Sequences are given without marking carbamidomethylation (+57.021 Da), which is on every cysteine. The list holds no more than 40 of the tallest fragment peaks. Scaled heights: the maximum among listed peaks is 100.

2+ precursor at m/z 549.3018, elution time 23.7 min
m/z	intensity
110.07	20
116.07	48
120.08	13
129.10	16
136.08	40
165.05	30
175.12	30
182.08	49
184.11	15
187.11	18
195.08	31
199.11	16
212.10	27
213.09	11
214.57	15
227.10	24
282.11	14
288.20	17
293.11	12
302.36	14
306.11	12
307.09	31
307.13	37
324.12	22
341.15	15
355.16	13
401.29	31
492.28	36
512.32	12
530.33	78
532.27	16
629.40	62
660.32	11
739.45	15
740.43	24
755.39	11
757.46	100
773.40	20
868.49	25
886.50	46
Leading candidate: NPEQVELLR
ID confidence: high
Precursor mass error: +1.3 ppm; Share of listed intensity explained: 59%; Cleavages seen: 8 of 8; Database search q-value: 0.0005; Observed mass: 1096.589 Da
Identified fragments:
110.07	20	unassigned
116.07	48	unassigned
120.08	13	unassigned
129.10	16	unassigned
136.08	40	unassigned
165.05	30	unassigned
175.12	30	y1
182.08	49	unassigned
184.11	15	a2
187.11	18	unassigned
195.08	31	b2-NH3
199.11	16	internal PE-CO
212.10	27	b2
213.09	11	unassigned
214.57	15	unassigned
227.10	24	internal PE
282.11	14	unassigned
288.20	17	y2
293.11	12	unassigned
302.36	14	unassigned
306.11	12	unassigned
307.09	31	unassigned
307.13	37	unassigned
324.12	22	b3-NH3
341.15	15	b3
355.16	13	internal PEQ
401.29	31	y3
492.28	36	y8^2
512.32	12	y4-H2O
530.33	78	y4
532.27	16	unassigned
629.40	62	y5
660.32	11	unassigned
739.45	15	y6-H2O
740.43	24	y6-NH3
755.39	11	unassigned
757.46	100	y6
773.40	20	unassigned
868.49	25	y7-H2O
886.50	46	y7

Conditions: The sample derives from Legionella pneumophila. The study asks how transmembrane-domain effectors of Legionella pneumophila are secreted by the type IVb (Dot/Icm) secretion system. Bacterial crude membranes were separated on a sucrose density gradient into 12 fractions, and fractions were analysed by in-gel digestion and LC-MS/MS to profile effector localisation. Some inner membrane samples were urea-extracted before analysis. Digestion was done with trypsin. Spectra were recorded on Q Exactive using HCD fragmentation.